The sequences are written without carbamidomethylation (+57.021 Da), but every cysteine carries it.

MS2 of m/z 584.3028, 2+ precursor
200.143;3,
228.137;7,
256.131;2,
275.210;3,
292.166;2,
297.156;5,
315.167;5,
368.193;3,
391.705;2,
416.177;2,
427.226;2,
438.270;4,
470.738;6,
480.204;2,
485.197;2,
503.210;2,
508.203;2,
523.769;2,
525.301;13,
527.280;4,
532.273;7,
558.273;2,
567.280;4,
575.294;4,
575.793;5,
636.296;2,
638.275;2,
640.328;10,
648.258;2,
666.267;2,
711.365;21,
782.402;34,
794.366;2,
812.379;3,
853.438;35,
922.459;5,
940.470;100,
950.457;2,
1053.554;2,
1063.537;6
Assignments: 940.47 is y9 | 853.44 is y8 | 782.40 is y7 | 711.37 is y6 | 525.30 is y4 | 640.33 is y5 | 228.14 is b2 | 470.74 is y9^2 | 575.79 is p-17^2 | 922.46 is y9-18 | 315.17 is b3 | 297.16 is b3-18 | 438.27 is y3 | 527.28 is y10^2 | 575.29 is p-18^2 | 275.21 is y2 | 368.19 is b4-18 | 1053.55 is y10 | 391.71 is y7^2 | 427.23 is y8^2 | 292.17 is internal YK
Candidates:
* NLSAAADSYKK | 99%
PTMs: none | Monoisotopic mass: 1166.5932 Da | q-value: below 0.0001 | Stretches of unproven order: none

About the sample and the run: The sample analysed here came from Flavobacterium sp. F52. Cultures harvested at mid-late growth, lysed by boiling in LDS buffer, single SDS-PAGE gel band excised, reduced/alkylated, trypsin digested; nanoLC-ESI-MS/MS on Orbitrap Fusion, 60 min gradient, 25 cm column; MaxQuant LFQ. The protein sample was treated with trypsin for digestion. Instrument of acquisition: Orbitrap Fusion.